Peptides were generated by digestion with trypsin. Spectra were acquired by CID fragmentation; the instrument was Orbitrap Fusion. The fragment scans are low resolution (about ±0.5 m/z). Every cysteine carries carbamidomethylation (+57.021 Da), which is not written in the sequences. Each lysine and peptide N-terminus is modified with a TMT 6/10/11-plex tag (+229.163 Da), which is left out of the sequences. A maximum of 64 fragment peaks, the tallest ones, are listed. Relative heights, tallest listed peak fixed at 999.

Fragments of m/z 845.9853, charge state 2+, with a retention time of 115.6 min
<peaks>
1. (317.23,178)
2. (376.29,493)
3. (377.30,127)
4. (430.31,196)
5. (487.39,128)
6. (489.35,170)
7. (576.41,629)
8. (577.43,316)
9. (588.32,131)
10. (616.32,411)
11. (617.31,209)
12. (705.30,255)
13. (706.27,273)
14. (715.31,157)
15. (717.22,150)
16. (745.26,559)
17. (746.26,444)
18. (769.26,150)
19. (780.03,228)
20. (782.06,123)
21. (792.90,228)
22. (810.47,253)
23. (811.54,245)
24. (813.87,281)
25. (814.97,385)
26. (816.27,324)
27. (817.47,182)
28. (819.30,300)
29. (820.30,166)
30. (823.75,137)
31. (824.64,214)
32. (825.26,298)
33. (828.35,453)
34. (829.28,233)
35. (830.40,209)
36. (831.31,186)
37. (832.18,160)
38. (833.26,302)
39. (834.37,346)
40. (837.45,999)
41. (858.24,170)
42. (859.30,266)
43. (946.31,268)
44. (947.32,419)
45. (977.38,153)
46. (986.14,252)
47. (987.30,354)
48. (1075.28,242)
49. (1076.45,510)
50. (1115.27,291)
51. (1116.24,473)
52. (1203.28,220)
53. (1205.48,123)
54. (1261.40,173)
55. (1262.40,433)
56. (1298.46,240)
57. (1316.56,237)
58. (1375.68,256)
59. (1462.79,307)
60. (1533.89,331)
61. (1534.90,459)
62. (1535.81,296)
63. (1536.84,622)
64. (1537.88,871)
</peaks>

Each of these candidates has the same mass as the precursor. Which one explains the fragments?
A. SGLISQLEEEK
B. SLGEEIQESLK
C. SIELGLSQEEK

Option B. The b and y ion matches total 3 for A, 16 for B and 4 for C.

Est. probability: 0.99
Fragment ions:
  317.23 b1
  376.29 y1
  377.30 y1 M+1
  430.31 b2
  487.39 b3
  489.35 y2
  576.41 y3
  577.43 y3 M+1
  588.32 a4
  616.32 b4
  617.31 b4 M+1
  705.30 y4
  745.26 b5